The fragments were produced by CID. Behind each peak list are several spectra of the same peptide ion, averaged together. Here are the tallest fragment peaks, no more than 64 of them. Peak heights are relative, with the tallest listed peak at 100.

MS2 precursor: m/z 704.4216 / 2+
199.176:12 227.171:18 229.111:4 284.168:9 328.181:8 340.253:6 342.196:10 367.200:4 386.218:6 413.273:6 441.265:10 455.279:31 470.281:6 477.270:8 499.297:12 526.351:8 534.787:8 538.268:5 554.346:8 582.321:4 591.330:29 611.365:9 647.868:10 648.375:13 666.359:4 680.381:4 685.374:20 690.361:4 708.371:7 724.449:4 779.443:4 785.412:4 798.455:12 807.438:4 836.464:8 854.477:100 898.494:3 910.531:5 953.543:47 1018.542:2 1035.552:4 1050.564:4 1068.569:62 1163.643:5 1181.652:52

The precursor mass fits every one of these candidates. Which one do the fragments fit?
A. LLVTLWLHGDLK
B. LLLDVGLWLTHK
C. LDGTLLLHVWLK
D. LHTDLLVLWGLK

Choice B (LLLDVGLWLTHK). Matched b and y ions: 4 for A, 16 for B, 2 for C and 1 for D.

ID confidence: 0.99
Explained peaks:
199.18 a2
227.17 b2
229.11 int. LD
284.17 y2
328.18 int. LDV
340.25 b3
342.20 int. LLD
367.20 y3-18
441.27 int. LLDV
455.28 b4
477.27 y8^2+
526.35 a5
534.79 y9^2+
538.27 int. WLTH
554.35 b5
582.32 y10-18^2+
591.33 y10^2+
611.37 b6
647.87 y11^2+
648.38 y11^2+ iso1
666.36 y5-18
724.45 b7
779.44 y6-18
836.46 y7-18
854.48 y7
910.53 b8
953.54 y8
1050.56 y9-18
1068.57 y9
1163.64 y10-18
1181.65 y10